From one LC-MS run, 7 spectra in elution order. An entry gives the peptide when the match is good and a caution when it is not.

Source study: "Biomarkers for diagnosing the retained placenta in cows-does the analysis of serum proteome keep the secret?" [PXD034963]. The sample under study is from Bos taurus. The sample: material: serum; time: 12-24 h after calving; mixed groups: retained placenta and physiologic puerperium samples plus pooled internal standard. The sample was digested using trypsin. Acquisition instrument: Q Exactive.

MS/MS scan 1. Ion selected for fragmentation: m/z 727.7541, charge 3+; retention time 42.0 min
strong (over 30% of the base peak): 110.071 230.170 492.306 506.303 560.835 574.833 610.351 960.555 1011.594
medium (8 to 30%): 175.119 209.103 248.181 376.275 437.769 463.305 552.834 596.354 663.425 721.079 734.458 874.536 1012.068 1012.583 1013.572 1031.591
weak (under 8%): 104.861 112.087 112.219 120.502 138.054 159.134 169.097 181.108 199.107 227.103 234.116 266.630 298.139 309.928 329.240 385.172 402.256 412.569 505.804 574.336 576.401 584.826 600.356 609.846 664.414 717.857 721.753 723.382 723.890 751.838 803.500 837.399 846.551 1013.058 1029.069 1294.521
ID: [+229.1629]-K[+229.1629]SEAHHAPEASLSK[+229.1629] at M+2 (99%)
Molecular formula: C87[13C]12H162N23[15N]3O28 | Protein: Complement factor I (CFI, A0A3Q1MIF4) | Residues: 33-46 | Species: Bos taurus
Ion assignments: 110.071 = immonium H, 169.097 = int AP, 181.108 = int AH-CO, 199.107 = int PE-CO, 209.103 = int AH, 227.103 = int PE, 230.170 = cleaved tag, 298.139 = int APE, 376.275 = y1, 385.172 = int PEAS, 402.256 = b3^2+, 437.769 = b4^2+, 463.305 = y2, 506.303 = b5^2+, 574.833 = b6^2+, 576.401 = y3, 584.826 = y9^2+, 610.351 = b7^2+, 663.425 = y4, 721.079 = precursor-H2O^3+, 734.458 = y5, 803.500 = b3, 874.536 = b4, 960.555 = y7, 1011.594 = b5, 1013.572 = y8-H2O, 1031.591 = y8

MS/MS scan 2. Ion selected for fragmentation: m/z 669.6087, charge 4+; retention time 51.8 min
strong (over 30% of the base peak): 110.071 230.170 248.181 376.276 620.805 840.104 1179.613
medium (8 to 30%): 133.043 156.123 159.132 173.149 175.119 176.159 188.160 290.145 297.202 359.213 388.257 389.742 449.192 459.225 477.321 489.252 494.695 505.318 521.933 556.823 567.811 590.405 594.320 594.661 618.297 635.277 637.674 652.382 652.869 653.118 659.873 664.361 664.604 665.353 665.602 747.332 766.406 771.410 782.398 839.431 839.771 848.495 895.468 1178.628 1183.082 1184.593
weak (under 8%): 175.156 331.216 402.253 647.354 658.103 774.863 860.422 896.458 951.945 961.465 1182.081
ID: [+229.1629]-ESK[+229.1629]PPDSSK[+229.1629]DEC[+57.0215]MVK[+229.1629] plus a sodium ion in place of a proton (+21.982 Da), site not determined (40%)
Ion assignments: 133.043 = immonium C(cam), 230.170 = cleaved tag, 331.216 = a1, 359.213 = b1, 376.276 = y1, 402.253 = b3^2+, 459.225 = y5^2+, 521.933 = y9^3+, 556.823 = b6^2+, 665.353 = precursor-NH3^4+, 665.602 = precursor-NH3^4+ 13C, 766.406 = y4, 782.398 = y9^2+

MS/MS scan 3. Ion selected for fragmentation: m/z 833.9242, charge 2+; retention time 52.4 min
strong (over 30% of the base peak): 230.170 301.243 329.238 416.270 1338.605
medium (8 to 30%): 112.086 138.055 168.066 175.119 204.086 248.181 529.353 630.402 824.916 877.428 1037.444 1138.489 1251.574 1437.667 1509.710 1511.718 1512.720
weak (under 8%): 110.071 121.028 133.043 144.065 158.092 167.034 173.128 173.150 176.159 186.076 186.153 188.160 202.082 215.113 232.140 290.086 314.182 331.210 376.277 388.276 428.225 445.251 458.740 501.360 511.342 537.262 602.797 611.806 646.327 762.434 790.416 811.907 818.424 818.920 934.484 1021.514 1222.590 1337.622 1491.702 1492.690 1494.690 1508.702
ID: [+229.1629]-VSITC[+57.0215]SGSSNNVGR (75%)
Ion assignments: 112.086 = immonium R-NH3, 133.043 = immonium C(cam), 158.092 = y1-NH3, 175.119 = y1, 202.082 = int SN, 215.113 = y2-NH3, 230.170 = cleaved tag, 232.140 = y2, 301.243 = a1, 314.182 = y3-NH3, 329.238 = b1, 331.210 = y3, 388.276 = a2, 416.270 = b2, 428.225 = y4-NH3, 445.251 = y4, 501.360 = a3, 511.342 = b3-H2O, 529.353 = b3, 630.402 = b4, 646.327 = y6, 824.916 = precursor-H2O^2+, 934.484 = b7, 1021.514 = b8, 1037.444 = y10, 1138.489 = y11, 1222.590 = b10, 1251.574 = y12, 1338.605 = y13

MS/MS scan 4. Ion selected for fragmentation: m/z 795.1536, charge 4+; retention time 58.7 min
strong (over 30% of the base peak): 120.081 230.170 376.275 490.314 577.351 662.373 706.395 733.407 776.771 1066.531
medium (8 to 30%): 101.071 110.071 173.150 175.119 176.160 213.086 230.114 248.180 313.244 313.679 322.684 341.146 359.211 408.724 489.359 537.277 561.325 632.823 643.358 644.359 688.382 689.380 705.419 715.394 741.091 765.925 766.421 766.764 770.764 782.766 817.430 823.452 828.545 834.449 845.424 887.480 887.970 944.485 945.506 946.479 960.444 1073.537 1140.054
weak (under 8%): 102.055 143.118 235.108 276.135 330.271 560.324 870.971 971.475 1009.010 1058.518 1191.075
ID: [+229.1629]-M[+15.9949]FTTAPDQVDK[+229.1629]EN[+0.9840]EDFQESNK[+229.1629] (45%) / [+229.1629]-M[+15.9949]FTTAPDQVDK[+229.1629]ENEDFQESNK[+229.1629] at M+1 (40%)
A deamidated peptide is hard to tell from a heavier isotope of the unmodified one.
Protein: ferroxidase (CP, A0A3Q1NJB1) | Residues: 594-614 | Species: Bos taurus
Ion assignments, taking the likeliest candidate: 101.071 = immonium Q, 102.055 = immonium E, 120.081 = immonium F, 230.170 = cleaved tag, 341.146 = int PDQ, 376.275 = y1, 408.724 = y5-H2O^2+, 490.314 = y2, 560.324 = y3-NH3, 561.325 = b3-CH4SO, 577.351 = y3, 662.373 = b4-CH4SO, 688.382 = y4-H2O, 706.395 = y4, 733.407 = b5-CH4SO, 817.430 = y5-NH3, 834.449 = y5, 971.475 = y12^2+, 1191.075 = y16^2+

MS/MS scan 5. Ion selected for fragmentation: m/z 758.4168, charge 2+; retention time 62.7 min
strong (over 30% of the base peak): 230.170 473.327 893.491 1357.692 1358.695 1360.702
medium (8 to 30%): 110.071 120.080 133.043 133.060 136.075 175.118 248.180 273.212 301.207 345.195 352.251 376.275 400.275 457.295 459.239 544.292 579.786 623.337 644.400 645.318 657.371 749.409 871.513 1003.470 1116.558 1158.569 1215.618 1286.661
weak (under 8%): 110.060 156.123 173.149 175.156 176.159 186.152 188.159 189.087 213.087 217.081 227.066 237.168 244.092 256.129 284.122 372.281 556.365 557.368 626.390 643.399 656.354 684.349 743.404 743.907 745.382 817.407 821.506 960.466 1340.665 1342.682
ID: [+229.1629]-AVGVSIDC[+57.0215]SK[+229.1629] with a sodium ion in place of a proton (+21.982 Da) (unlocalised) (90%)
Protein: Ig-like domain-containing protein (A0AAA9T0J6) | Residues: 64-73 | Species: Bos taurus
Ion assignments: 133.043 = immonium C(cam), 230.170 = cleaved tag, 273.212 = a1, 301.207 = b1, 372.281 = a2, 376.275 = y1, 400.275 = b2, 457.295 = b3, 556.365 = b4, 623.337 = y3, 643.399 = b5, 749.409 = precursor-H2O^2+, 893.491 = b7, 960.466 = y6, 1116.558 = y8, 1215.618 = y9

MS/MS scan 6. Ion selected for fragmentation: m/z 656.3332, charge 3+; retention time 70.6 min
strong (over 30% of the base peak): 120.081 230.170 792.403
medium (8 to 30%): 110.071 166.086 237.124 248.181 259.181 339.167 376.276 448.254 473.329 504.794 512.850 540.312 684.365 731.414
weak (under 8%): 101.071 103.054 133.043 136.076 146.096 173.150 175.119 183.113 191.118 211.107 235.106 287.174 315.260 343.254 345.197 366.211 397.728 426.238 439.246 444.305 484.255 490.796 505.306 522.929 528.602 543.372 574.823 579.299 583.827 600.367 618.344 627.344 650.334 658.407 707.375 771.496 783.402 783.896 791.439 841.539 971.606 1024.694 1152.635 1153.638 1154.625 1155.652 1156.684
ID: [+229.1629]-RVDGHTLASSNTDFAF (99%)
Molecular formula: C83[13C]4H132N23[15N]O28 | Specificity: one end was not made by the enzyme
Ion assignments: 110.071 = immonium H, 120.081 = immonium F, 166.086 = y1, 230.170 = cleaved tag, 237.124 = y2, 397.728 = b5^2+, 439.246 = b6-H2O^2+, 448.254 = b6^2+, 504.794 = b7^2+, 540.312 = b8^2+, 574.823 = b9-H2O^2+, 583.827 = b9^2+, 600.367 = b3, 618.344 = b10-H2O^2+, 627.344 = b10^2+, 650.334 = precursor-H2O^3+, 684.365 = b11^2+, 783.402 = b13-H2O^2+, 783.896 = b13-NH3^2+, 792.403 = b13^2+

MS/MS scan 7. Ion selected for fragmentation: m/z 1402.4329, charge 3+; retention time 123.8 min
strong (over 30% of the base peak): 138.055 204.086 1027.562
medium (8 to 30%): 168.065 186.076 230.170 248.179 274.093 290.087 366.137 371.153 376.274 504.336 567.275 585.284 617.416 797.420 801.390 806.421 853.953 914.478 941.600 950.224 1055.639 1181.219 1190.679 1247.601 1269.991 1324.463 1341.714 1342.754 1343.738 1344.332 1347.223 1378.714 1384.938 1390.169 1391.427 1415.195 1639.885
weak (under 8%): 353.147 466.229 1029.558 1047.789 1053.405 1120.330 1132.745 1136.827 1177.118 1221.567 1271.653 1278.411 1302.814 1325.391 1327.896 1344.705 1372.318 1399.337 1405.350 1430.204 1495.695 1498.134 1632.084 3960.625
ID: [+229.1629]-ANQEELLPEGSITLIILLTDGDPTVGETNPLNIQK[+229.1629] at M+1 (80%) / [+229.1629]-ANQEELLPEGSITLIILLTDGDPTVGETN[+0.9840]PLNIQK[+229.1629] (5%)
A deamidated peptide is hard to tell from a heavier isotope of the unmodified one.
Protein: Inter-alpha-trypsin inhibitor heavy chain H4 (ITIH4, Q3T052) | Residues: 367-401 | Species: Bos taurus
Ion assignments, taking the likeliest candidate: 230.170 = cleaved tag, 371.153 = int PEGS, 376.274 = y1, 504.336 = y2, 585.284 = int PEGSIT, 617.416 = y3, 801.390 = b5, 914.478 = b6, 941.600 = y6, 1027.562 = b7, 1055.639 = y7, 1342.754 = y10